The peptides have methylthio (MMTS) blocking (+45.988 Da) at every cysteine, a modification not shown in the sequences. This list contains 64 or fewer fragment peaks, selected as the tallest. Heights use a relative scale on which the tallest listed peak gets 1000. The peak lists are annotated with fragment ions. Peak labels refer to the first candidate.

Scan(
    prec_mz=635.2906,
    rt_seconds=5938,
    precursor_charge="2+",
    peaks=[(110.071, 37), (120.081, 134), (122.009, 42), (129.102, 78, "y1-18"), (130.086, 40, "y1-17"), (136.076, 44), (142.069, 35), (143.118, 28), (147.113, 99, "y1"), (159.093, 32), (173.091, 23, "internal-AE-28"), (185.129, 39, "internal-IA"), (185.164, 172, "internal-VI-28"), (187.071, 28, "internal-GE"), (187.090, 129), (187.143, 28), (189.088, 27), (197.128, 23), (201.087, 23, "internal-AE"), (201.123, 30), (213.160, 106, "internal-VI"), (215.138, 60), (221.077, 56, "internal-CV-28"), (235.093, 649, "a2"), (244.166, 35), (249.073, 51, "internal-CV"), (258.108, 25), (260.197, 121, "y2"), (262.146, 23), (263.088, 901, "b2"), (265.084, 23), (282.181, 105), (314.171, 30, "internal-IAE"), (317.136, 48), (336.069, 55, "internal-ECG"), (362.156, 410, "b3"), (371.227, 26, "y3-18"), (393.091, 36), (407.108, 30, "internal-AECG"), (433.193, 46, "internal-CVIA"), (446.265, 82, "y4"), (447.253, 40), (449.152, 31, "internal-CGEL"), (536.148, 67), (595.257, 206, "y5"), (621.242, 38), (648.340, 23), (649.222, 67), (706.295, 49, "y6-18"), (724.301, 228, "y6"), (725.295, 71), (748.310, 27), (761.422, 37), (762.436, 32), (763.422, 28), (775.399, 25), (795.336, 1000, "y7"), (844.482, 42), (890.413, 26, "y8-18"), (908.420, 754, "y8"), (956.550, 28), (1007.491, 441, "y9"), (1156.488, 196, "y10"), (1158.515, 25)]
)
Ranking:
#1 LCVIAECGELK: 99%
Chemical formula: C52H92N12O16S4
Monoisotopic mass: 1268.5637 Da
Error: +2.3 ppm
Order taken from the database: G8-E9

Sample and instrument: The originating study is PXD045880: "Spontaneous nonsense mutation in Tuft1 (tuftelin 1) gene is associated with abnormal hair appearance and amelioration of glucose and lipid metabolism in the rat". Organism of origin: Rattus norvegicus. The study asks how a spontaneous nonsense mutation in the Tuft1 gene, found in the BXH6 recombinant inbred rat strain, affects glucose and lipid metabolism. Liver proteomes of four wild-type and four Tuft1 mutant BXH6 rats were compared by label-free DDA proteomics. Sample details: strain: BXH6 recombinant inbred; material: liver; genotype: wild type. Digest: trypsin. Fragmentation by HCD; spectra measured on Orbitrap Exploris 480.